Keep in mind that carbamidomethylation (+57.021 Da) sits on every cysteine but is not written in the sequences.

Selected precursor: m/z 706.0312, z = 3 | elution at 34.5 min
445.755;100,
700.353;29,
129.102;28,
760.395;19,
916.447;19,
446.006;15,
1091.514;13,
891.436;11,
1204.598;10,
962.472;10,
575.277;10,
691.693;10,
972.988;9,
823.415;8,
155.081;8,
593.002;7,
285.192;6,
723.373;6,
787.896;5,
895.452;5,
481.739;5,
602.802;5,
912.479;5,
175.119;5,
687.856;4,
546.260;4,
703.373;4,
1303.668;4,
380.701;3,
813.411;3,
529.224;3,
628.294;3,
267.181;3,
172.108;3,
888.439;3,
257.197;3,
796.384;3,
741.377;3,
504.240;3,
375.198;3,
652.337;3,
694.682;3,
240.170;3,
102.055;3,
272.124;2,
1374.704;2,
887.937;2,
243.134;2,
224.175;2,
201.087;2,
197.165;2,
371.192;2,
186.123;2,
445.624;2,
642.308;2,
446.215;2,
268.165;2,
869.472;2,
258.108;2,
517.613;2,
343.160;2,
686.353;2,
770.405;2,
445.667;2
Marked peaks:
m/z 175.119: y1
m/z 375.198: y3
m/z 504.240: y4
m/z 575.277: y5
m/z 703.373: y6
m/z 760.395: y7
m/z 380.701: y7(2+)
m/z 891.436: y8
m/z 962.472: y9
m/z 481.739: y9(2+)
m/z 1091.514: y10
m/z 546.260: y10(2+)
m/z 1204.598: y11
m/z 602.802: y11(2+)
m/z 1303.668: y12
m/z 652.337: y12(2+)
m/z 1374.704: y13
m/z 687.856: y13(2+)
m/z 723.373: y14(2+)
m/z 787.896: y15(2+)
m/z 823.415: y16(2+)
m/z 887.937: y17(2+)
m/z 916.447: y18(2+)
m/z 972.988: y19(2+)
m/z 172.108: b1
m/z 285.192: b2
m/z 813.411: b8
m/z 912.479: b9
m/z 686.353: y6-17
m/z 267.181: b2-18
m/z 268.165: b2-17
m/z 796.384: b8-17
m/z 895.452: b9-17
m/z 257.197: a2
m/z 700.353: p-17(3+)
m/z 186.123: internal-GK
m/z 201.087: internal-EA
m/z 243.134: internal-IE
m/z 258.108: internal-GEA
m/z 272.124: internal-AEA
m/z 343.160: internal-AEAA
m/z 371.192: internal-IGEA
m/z 102.055: immonium E
m/z 888.439: y17(2+) iso1
Candidate sequences:
* [Carbamyl]-KIGEAEAAVIEAMGKAEAER (0.99)
Elemental formula: C88H150N26O32S
Mass error: +4.1 ppm
Backbone bonds with an ion: 18 of 19
Taxon: Homo sapiens
Observed mass: 2115.072 Da

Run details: The sample was obtained from Homo sapiens. Sample conditions: clinical group: histologically normal; time: fetal; material: ovary; extract: basic reversed-phase peptide fractionation; method: basic reversed-phase fractionation, LTQ Orbitrap Velos; fraction: 06. The protein sample was treated with trypsin for digestion. Fragmentation by HCD.